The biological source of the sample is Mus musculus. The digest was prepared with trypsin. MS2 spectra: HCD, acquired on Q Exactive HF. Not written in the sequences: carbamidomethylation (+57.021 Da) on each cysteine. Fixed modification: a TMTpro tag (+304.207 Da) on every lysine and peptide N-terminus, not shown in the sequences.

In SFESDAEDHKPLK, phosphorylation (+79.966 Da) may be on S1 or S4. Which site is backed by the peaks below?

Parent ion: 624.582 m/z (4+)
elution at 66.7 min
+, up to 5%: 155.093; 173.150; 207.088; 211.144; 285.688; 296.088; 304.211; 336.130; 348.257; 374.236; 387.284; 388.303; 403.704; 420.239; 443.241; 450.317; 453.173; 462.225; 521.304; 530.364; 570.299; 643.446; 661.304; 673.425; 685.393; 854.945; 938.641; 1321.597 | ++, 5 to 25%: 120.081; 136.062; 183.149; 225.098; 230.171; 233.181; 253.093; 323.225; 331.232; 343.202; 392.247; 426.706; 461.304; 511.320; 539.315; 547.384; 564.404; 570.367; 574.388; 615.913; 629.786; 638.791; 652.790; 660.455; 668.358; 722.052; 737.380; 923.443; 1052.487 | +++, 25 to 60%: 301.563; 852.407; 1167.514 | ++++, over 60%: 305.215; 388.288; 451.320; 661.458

The modification lies on S4, hence SFES(ph)DAEDHKPLK. Supporting ion data: b1 at 392.247, b2 at 539.315 and b3 at 668.358. Fit: S4, not S1.

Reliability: 0.99
Explained peaks: 451.320 y1 +K | 564.404 y2 +L | 661.458 y3 +P | 331.232 y3++ | 547.384 y4++ +K | 615.913 y5++ +H | 673.425 y6++ +D | 392.247 b1 +S | 539.315 b2 +F | 668.358 b3 +E | 643.446 y3-H2O | 521.304 b2-H2O | 737.380 b4-H3PO4 | 852.407 b5-H3PO4 | 923.443 b6-H3PO4 | 1052.487 b7-H3PO4 | 1167.514 b8-H3PO4 | 652.790 b9-H3PO4++ | 511.320 a2 | 183.149 internal-PL-CO | 211.144 internal-PL | 225.098 internal-DH-CO | 253.093 internal-DH | 453.173 internal-AEDH | 530.364 internal-KP | 570.367 internal-HK | 685.393 internal-DHK | 120.081 imm. F | 305.215 cleaved tag